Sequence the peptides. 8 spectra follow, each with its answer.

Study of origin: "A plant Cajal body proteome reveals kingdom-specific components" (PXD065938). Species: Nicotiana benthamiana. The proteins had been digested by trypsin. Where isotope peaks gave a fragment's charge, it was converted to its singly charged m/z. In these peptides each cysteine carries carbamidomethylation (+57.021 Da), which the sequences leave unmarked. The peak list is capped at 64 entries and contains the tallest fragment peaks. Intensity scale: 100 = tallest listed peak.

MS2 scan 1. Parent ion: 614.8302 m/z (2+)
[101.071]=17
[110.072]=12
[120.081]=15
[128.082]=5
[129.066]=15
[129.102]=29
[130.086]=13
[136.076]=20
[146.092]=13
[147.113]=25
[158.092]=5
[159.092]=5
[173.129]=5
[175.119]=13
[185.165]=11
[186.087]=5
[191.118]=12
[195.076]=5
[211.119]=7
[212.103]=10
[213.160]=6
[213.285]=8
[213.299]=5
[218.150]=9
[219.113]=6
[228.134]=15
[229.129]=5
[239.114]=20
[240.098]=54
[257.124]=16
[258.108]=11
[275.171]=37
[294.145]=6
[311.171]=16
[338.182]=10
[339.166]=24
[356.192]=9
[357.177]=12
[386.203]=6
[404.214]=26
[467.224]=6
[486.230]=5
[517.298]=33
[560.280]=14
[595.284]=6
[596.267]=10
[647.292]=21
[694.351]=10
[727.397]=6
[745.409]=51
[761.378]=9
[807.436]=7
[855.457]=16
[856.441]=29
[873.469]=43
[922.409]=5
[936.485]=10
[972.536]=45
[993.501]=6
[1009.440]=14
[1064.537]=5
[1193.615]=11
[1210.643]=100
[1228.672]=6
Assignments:
- 101.071: a1
- 129.066: internal-GA
- 129.102: y1-H2O
- 130.086: y1-NH3
- 147.113: y1
- 185.165: internal-VL-CO
- 213.160: internal-VL
- 218.150: y2
- 228.134: internal-QV
- 229.129: a2
- 239.114: b2-H2O
- 240.098: b2-NH3
- 257.124: b2
- 258.108: internal-QE
- 275.171: y3
- 338.182: b3-H2O
- 339.166: b3-NH3
- 356.192: b3
- 357.177: internal-VQE
- 386.203: y4-H2O
- 404.214: y4
- 467.224: b4-NH3
- 517.298: y5
- 595.284: b5-H2O
- 596.267: b5-NH3
- 694.351: b6-H2O
- 727.397: y7-H2O
- 745.409: y7
- 807.436: b7-H2O
- 855.457: y8-H2O
- 856.441: y8-NH3
- 873.469: y8
- 936.485: b8-H2O
- 972.536: y9
- 993.501: b9-H2O
- 1064.537: b10-H2O
Proposed sequence: QQVQEVLEGAK
Confidence in the match: 99%
Intensity explained: 65%

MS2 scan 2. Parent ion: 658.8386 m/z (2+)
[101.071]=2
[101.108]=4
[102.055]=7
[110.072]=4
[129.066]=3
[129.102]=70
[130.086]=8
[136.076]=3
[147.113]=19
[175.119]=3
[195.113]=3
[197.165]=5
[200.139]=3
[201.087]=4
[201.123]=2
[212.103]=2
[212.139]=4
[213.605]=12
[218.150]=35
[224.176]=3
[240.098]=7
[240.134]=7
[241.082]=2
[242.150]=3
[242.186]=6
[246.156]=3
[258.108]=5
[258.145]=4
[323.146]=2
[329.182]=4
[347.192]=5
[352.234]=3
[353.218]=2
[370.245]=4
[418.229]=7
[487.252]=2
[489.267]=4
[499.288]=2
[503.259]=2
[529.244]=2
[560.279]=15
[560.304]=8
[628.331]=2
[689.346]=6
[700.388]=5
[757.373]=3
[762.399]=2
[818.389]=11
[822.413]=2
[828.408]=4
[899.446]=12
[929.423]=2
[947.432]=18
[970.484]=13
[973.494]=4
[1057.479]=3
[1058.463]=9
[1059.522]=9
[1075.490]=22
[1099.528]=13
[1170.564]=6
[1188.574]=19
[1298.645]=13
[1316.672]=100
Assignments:
- 101.071: immonium Q
- 101.108: a1
- 102.055: immonium E
- 129.102: y1-H2O
- 130.086: y1-NH3
- 147.113: y1
- 200.139: y2-H2O
- 201.087: internal-EA
- 201.123: y2-NH3
- 218.150: y2
- 224.176: b2-H2O
- 240.098: internal-QE-H2O
- 242.150: internal-LQ
- 242.186: b2
- 258.108: internal-QE
- 329.182: y3-H2O
- 347.192: y3
- 352.234: b3-H2O
- 353.218: b3-NH3
- 370.245: b3
- 418.229: y4
- 489.267: y5
- 499.288: b4
- 529.244: y10-H2O²⁺
- 560.304: y6
- 628.331: b5
- 689.346: y7
- 757.373: b6
- 818.389: y8
- 828.408: b7
- 899.446: b8
- 929.423: y9-H2O
- 947.432: y9
- 970.484: b9
- 1057.479: y10-H2O
- 1058.463: y10-NH3
- 1075.490: y10
- 1099.528: b10
- 1170.564: b11
- 1188.574: y11
- 1316.672: p
Proposed sequence: KLQEEEAAAEAK
Confidence in the match: 99%
Intensity explained: 81%

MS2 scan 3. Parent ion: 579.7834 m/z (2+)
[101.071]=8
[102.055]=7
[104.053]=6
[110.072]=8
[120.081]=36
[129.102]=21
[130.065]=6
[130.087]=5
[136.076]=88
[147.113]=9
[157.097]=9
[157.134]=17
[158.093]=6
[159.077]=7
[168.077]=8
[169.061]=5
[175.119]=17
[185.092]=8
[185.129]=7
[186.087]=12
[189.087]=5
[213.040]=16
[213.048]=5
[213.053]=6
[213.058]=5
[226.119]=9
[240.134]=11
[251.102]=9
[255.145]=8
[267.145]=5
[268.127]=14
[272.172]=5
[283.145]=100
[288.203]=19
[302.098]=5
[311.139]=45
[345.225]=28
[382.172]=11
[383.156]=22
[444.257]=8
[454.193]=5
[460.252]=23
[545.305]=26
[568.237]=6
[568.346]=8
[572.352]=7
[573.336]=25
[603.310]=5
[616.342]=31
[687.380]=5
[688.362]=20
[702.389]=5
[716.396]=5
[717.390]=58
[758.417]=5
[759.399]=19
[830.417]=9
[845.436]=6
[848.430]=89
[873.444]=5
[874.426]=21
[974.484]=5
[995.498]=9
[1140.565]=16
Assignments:
- 104.053: immonium M
- 120.081: immonium F
- 136.076: immonium Y
- 158.093: y1-NH3
- 175.119: y1
- 255.145: y2-NH3
- 272.172: y2
- 283.145: a2
- 311.139: b2
- 444.257: y4
- 545.305: y5
- 616.342: y6
- 717.390: y7
- 830.417: y8-H2O
- 848.430: y8
- 995.498: y9
Proposed sequence: YFMTATTAPR
Confidence in the match: 99%
Intensity explained: 52%

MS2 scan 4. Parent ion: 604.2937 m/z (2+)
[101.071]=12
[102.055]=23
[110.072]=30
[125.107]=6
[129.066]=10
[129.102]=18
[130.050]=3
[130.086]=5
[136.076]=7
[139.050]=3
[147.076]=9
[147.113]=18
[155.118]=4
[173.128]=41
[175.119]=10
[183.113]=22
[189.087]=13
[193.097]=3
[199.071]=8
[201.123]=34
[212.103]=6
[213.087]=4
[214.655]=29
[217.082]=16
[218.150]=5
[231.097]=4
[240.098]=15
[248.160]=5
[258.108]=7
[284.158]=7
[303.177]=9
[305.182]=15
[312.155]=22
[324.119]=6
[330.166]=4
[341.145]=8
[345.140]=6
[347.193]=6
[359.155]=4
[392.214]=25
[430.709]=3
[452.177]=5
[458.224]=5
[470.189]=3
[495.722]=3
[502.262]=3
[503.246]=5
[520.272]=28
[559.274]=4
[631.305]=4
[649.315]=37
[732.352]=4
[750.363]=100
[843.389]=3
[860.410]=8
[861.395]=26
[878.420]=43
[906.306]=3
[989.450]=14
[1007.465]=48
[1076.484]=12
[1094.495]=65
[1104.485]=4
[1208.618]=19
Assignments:
- 101.071: immonium Q
- 102.055: immonium E
- 129.102: y1-H2O
- 130.086: y1-NH3
- 147.113: y1
- 173.128: a2
- 183.113: b2-H2O
- 189.087: internal-SE-CO
- 199.071: internal-SE-H2O
- 201.123: b2
- 213.087: internal-TE-H2O
- 217.082: internal-SE
- 218.150: y2
- 231.097: internal-TE
- 240.098: internal-EQ-H2O
- 258.108: internal-EQ
- 305.182: y3
- 312.155: b3-H2O
- 330.166: b3
- 341.145: internal-EQT-H2O
- 345.140: internal-SEQ
- 359.155: internal-EQT
- 392.214: y4
- 430.709: y8-H2O²⁺
- 458.224: b4
- 495.722: y9-NH3²⁺
- 502.262: y5-H2O
- 503.246: y5-NH3
- 520.272: y5
- 559.274: b5
- 631.305: y6-H2O
- 649.315: y6
- 732.352: y7-H2O
- 750.363: y7
- 860.410: y8-H2O
- 861.395: y8-NH3
- 878.420: y8
- 989.450: y9-H2O
- 1007.465: y9
- 1076.484: y10-H2O
- 1094.495: y10
Proposed sequence: LSEQTEQSSAK
Confidence in the match: 99%
Intensity explained: 80%

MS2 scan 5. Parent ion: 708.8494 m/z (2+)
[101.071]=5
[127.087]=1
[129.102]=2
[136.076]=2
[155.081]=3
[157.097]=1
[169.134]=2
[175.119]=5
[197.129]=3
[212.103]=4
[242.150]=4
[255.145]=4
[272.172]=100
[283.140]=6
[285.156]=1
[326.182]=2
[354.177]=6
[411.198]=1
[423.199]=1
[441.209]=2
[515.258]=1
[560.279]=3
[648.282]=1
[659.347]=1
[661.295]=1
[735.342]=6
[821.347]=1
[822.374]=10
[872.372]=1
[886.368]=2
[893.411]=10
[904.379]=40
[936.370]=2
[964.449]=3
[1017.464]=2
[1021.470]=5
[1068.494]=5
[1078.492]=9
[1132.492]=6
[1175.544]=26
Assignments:
- 101.071: a2
- 127.087: internal-PG-CO
- 136.076: immonium Y
- 155.081: internal-PG
- 175.119: y1
- 212.103: internal-PGG
- 242.150: b3
- 255.145: y2-NH3
- 272.172: y2
- 283.140: internal-PGGA
- 354.177: internal-PGGAA
- 441.209: internal-PGGAAS
- 515.258: y4
- 661.295: y5-NH3
- 735.342: y6
- 822.374: y7
- 893.411: y8
- 964.449: y9
- 1021.470: y10
- 1078.492: y11
- 1175.544: y12
Proposed sequence: GALPGGAASGYQDPR
Confidence in the match: 99%
Intensity explained: 73%

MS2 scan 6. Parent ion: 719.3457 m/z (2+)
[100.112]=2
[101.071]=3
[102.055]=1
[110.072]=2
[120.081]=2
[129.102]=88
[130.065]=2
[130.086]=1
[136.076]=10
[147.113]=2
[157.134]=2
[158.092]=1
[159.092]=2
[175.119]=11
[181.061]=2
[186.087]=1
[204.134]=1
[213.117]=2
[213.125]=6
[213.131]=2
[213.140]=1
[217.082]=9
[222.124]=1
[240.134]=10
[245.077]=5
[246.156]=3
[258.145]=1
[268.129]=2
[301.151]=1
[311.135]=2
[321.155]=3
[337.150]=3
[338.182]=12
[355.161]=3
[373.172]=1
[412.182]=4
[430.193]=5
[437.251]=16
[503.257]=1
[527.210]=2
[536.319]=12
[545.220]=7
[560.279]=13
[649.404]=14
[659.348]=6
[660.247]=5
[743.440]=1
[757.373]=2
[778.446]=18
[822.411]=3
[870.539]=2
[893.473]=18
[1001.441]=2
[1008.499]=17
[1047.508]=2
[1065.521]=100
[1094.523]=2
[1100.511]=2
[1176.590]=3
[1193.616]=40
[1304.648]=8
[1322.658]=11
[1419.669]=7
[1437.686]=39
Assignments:
- 102.055: immonium E
- 136.076: immonium Y
- 158.092: y1-NH3
- 175.119: y1
- 217.082: a2
- 240.134: internal-EK-H2O
- 245.077: b2
- 258.145: internal-EK
- 301.151: internal-KGD
- 321.155: y2-NH3
- 338.182: y2
- 355.161: b3-H2O
- 373.172: b3
- 412.182: b4-H2O
- 430.193: b4
- 437.251: y3
- 527.210: b5-H2O
- 536.319: y4
- 545.220: b5
- 649.404: y5
- 660.247: b6
- 778.446: y6
- 893.473: y7
- 1001.441: b9
- 1008.499: y8
- 1047.508: y9-H2O
- 1065.521: y9
- 1100.511: b10
- 1176.590: y10-NH3
- 1193.616: y10
- 1304.648: y11-H2O
- 1322.658: y11
- 1437.686: p
Proposed sequence: DEKGDDELVVYR
Confidence in the match: 99%
Intensity explained: 70%

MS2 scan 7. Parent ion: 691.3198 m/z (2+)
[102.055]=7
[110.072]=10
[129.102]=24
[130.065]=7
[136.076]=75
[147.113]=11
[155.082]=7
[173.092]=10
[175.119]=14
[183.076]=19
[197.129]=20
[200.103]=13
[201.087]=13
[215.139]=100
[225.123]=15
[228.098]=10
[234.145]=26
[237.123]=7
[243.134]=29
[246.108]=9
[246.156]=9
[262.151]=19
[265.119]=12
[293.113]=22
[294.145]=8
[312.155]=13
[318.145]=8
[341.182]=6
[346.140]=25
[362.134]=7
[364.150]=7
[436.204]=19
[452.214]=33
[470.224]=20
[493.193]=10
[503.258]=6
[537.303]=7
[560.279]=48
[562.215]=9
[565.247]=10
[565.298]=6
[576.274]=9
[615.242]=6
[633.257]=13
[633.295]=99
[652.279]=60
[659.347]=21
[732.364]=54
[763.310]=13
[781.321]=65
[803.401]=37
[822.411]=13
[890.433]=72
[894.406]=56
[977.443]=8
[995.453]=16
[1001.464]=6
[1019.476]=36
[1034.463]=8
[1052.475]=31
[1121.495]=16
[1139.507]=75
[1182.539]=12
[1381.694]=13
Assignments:
- 102.055: a1
- 129.102: y1-H2O
- 147.113: y1
- 215.139: a2
- 225.123: b2-H2O
- 228.098: internal-SGT-H2O
- 234.145: y2
- 243.134: b2
- 246.108: internal-SGT
- 312.155: b3-H2O
- 436.204: y4
- 470.224: b5-H2O
- 565.247: y5
- 652.279: y6
- 763.310: y7-H2O
- 781.321: y7
- 894.406: y8
- 977.443: y9-H2O
- 995.453: y9
- 1034.463: y10-H2O
- 1052.475: y10
- 1121.495: y11-H2O
- 1139.507: y11
Proposed sequence: ELSGTLESESDSK
Confidence in the match: 99%
Intensity explained: 44%

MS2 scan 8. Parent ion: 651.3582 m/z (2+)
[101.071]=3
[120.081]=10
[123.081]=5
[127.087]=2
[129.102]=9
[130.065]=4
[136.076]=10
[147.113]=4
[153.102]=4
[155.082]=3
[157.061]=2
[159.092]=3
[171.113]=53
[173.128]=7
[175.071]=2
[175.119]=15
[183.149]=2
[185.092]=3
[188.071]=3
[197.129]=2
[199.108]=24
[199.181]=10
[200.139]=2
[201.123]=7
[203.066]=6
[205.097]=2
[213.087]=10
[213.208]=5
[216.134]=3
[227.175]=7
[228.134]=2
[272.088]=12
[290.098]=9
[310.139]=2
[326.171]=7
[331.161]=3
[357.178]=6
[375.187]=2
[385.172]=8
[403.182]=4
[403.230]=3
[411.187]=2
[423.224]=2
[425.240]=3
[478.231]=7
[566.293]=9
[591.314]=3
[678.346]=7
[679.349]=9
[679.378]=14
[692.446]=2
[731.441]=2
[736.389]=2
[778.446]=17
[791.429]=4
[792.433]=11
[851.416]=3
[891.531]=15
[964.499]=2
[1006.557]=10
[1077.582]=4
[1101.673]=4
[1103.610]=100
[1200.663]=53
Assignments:
- 136.076: immonium Y
- 171.113: a2
- 175.119: y1
- 185.092: internal-PD-CO
- 199.108: b2
- 213.087: internal-PD
- 310.139: internal-PPD
- 326.171: internal-PDI
- 403.230: y3
- 411.187: b4
- 423.224: internal-PPDI
- 425.240: internal-PDIV
- 566.293: y4
- 679.378: y5
- 778.446: y6
- 891.531: y7
- 1006.557: y8
- 1103.610: y9
- 1200.663: y10
Proposed sequence: TPPDIVLYLDR
Confidence in the match: 99%
Intensity explained: 62%